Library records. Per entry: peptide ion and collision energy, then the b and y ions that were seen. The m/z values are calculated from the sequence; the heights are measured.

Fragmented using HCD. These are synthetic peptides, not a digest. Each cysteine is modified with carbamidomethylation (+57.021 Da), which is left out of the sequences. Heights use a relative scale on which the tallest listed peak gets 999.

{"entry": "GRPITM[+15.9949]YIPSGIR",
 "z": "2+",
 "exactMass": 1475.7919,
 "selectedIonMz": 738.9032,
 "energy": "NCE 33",
 "mzs": [175.119, 214.130, 288.203, 418.210, 424.267, 529.309, 632.342, 642.393, 805.457, 835.413, 948.497, 952.492, 1045.550, 1053.540, 1263.677, 1302.688],
 "intensities": [999, 681, 374, 49, 46, 288, 104, 78, 207, 146, 203, 57, 61, 81, 178, 51],
 "assignment": ["y1", "b2", "y2", "b7^2", "b4", "y5", "y11^2", "y6", "y7", "b7", "b8", "y8", "b9", "y9", "y11", "b12"]}

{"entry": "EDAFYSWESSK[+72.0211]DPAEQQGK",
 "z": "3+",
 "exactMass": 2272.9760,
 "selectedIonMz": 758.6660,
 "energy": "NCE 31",
 "mzs": [147.113, 204.134, 245.077, 316.114, 332.193, 379.196, 460.251, 463.182, 589.294, 626.246, 660.331, 757.384, 759.307, 872.411, 906.408, 1072.527, 1159.559, 1246.591, 1375.634],
 "intensities": [285, 265, 254, 353, 296, 787, 82, 45, 84, 126, 235, 999, 117, 526, 32, 43, 44, 89, 111],
 "assignment": ["y1", "y2", "b2", "b3", "y3", "y7^2", "y4", "b4", "y5", "b5", "y6", "y7", "b12^2", "y8", "y15^2", "y9", "y10", "y11", "y12"]}

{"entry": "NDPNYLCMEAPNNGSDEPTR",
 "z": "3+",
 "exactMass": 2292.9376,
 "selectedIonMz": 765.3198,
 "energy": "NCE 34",
 "mzs": [175.119, 327.130, 441.173, 761.342, 927.393, 1208.471, 1419.567, 1533.610, 1590.631],
 "intensities": [999, 34, 27, 100, 36, 208, 332, 101, 88],
 "assignment": ["y1", "b3", "b4", "y7", "y16^2", "b10", "b12", "b13", "b14"]}

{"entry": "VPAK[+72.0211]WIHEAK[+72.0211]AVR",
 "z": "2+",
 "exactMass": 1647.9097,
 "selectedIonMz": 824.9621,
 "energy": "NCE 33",
 "mzs": [175.119, 197.128, 268.166, 274.187, 345.224, 441.743, 468.282, 498.285, 545.341, 591.325, 616.378, 654.361, 691.383, 726.902, 745.420, 767.445, 775.428, 882.479, 904.504, 995.563, 1033.547, 1181.643, 1304.700, 1375.737, 1381.759, 1452.796, 1549.849],
 "intensities": [235, 137, 63, 78, 85, 61, 265, 58, 69, 77, 224, 101, 218, 121, 356, 86, 783, 999, 26, 620, 52, 761, 27, 34, 127, 268, 25],
 "assignment": ["y1", "b2", "b3", "y2", "y3", "y7^2", "b4", "y8^2", "y4", "y9^2", "y5", "b5", "y10^2", "y11^2", "y6", "b6", "y12^2", "y7", "b7", "y8", "b8", "y9", "b10", "b11", "y10", "y11", "y12"]}

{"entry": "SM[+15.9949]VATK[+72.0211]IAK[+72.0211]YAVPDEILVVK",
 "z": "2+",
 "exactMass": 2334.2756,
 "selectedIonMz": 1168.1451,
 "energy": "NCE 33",
 "mzs": [147.113, 235.075, 334.143, 345.250, 405.180, 458.334, 571.418, 706.344, 912.540, 1011.608, 1082.646, 1245.709, 1516.862],
 "intensities": [433, 551, 555, 164, 314, 255, 171, 214, 999, 354, 404, 510, 359],
 "assignment": ["y1", "b2", "b3", "y3", "b4", "y4", "y5", "b6", "y8", "y9", "y10", "y11", "y13"]}

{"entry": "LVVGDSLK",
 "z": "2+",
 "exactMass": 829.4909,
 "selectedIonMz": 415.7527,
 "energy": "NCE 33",
 "mzs": [147.113, 213.160, 260.197, 347.229, 462.256, 519.277, 571.309, 618.346, 717.414],
 "intensities": [275, 308, 185, 248, 77, 405, 16, 999, 169],
 "assignment": ["y1", "b2", "y2", "y3", "y4", "y5", "b6", "y6", "y7"]}

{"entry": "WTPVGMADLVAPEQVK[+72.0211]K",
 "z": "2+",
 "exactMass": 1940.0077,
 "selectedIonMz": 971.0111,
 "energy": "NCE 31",
 "mzs": [147.113, 288.134, 347.229, 385.187, 446.297, 484.255, 541.277, 574.356, 703.398, 800.451, 827.448, 871.488, 877.971, 897.958, 1070.534, 1083.641, 1198.668, 1269.705, 1400.745, 1457.767, 1556.835, 1653.888],
 "intensities": [254, 140, 475, 141, 80, 107, 91, 122, 25, 999, 262, 735, 114, 86, 124, 85, 294, 247, 74, 114, 22, 96],
 "assignment": ["y1", "b2", "y2", "b3", "y3", "b4", "b5", "y4", "y5", "y6", "y15^2", "y7", "y16^2", "b16^2", "b10", "y9", "y10", "y11", "y12", "y13", "y14", "y15"]}

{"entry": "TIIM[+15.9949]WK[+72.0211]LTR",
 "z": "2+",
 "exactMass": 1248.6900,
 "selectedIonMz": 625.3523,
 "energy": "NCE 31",
 "mzs": [175.119, 215.139, 276.167, 328.223, 388.227, 389.251, 461.744, 475.258, 518.286, 589.367, 775.446, 922.482, 1035.566],
 "intensities": [302, 886, 227, 237, 36, 262, 62, 99, 329, 228, 999, 475, 487],
 "assignment": ["y1", "b2", "y2", "b3", "y5^2", "y3", "y6^2", "b4", "y7^2", "y4", "y5", "y6", "y7"]}

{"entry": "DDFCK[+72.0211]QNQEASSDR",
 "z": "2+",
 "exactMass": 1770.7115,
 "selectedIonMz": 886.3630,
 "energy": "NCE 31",
 "mzs": [175.119, 231.061, 290.146, 377.178, 378.130, 464.210, 535.247, 617.787, 654.762, 664.290, 741.794, 792.348, 906.391, 1034.450, 1108.436, 1234.566],
 "intensities": [524, 305, 162, 398, 514, 809, 666, 29, 2, 490, 2, 397, 999, 934, 5, 515],
 "assignment": ["y1", "b2", "y2", "y3", "b3", "y4", "y5", "y10^2", "b10^2", "y6", "b12^2", "y7", "y8", "y9", "b8", "y10"]}